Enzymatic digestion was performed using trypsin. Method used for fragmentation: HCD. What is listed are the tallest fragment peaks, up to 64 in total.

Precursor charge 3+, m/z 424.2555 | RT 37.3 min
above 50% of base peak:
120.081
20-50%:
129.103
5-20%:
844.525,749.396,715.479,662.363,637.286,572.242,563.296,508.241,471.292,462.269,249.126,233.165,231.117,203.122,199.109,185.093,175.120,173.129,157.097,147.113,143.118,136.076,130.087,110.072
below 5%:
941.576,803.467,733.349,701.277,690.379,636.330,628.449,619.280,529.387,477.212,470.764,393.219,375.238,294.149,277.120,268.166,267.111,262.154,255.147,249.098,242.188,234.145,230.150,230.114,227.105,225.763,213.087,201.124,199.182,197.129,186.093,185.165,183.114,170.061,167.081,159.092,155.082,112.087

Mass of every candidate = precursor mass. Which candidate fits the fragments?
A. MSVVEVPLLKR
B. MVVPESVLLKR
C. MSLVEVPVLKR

Candidate B.

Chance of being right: 99%
Marked peaks: y1 = 175.12, y4 = 529.39, y5 = 628.45, y6 = 715.48, y7 = 844.53, y8 = 941.58, y8++ = 471.29, b2 = 231.12, a2 = 203.12, immonium R-NH3 = 112.09